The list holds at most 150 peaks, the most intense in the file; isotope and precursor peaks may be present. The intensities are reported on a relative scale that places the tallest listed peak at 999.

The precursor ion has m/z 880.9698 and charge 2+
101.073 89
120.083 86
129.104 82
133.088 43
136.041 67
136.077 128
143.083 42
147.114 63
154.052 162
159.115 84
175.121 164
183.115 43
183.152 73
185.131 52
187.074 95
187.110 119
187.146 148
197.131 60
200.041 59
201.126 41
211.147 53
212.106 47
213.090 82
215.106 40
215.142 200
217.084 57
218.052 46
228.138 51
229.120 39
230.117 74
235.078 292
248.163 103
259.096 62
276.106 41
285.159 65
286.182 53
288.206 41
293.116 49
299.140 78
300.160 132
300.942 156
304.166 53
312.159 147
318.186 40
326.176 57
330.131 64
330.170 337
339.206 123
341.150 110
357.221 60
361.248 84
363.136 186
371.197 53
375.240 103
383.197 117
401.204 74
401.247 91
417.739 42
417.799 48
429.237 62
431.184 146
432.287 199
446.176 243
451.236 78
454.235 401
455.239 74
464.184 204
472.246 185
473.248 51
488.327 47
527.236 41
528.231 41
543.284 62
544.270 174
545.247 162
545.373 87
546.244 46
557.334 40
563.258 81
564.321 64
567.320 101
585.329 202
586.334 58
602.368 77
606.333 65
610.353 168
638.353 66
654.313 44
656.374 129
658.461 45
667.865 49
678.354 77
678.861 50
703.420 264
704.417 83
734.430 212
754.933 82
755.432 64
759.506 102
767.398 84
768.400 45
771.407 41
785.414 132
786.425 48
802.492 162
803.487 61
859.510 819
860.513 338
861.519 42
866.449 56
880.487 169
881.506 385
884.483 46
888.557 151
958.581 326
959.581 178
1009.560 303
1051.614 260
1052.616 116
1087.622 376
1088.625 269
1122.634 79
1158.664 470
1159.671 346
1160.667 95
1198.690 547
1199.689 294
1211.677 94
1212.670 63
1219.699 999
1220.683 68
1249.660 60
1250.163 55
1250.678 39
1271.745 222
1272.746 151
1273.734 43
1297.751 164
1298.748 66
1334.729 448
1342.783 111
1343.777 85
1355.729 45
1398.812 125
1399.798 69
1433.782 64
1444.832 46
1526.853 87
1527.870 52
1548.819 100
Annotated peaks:
imm. Q	101.073
imm. F	120.083
y1-H2O	129.104
imm. Y	136.077
y1	147.114
b2	235.078
y2	248.163
b3-CH4SO	299.140
y3	361.248
b3	363.136
y4	432.287
b4-H2O	446.176
b4	464.184
b5-H2O	545.247
y5	545.373
b5	563.258
y6	658.461
y13-H2O++	754.933
y13-H2O++ isotope	755.432
y7	759.506
y8	888.557
y9	1051.614
y9 isotope	1052.616
y10	1198.690
y10 isotope	1199.689
y11	1297.751
y11 isotope	1298.748
y12	1398.812
y13	1526.853
Ranking:
* SM(ox)QTVFYETLIALTK [99%]
Elemental formula: C80H129N17O25S | Error: +10.5 ppm | Matched intensity: 22% | Bonds covered: 13 of 14 | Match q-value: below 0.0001

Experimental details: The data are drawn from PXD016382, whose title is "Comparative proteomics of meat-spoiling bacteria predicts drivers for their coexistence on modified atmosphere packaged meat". Conditions of this sample: material: bacterial cells; medium: meat simulation medium; time: exponential growth phase. Protease used: trypsin. The mass spectrometer used was Q Exactive HF-X, with HCD as the fragmentation method.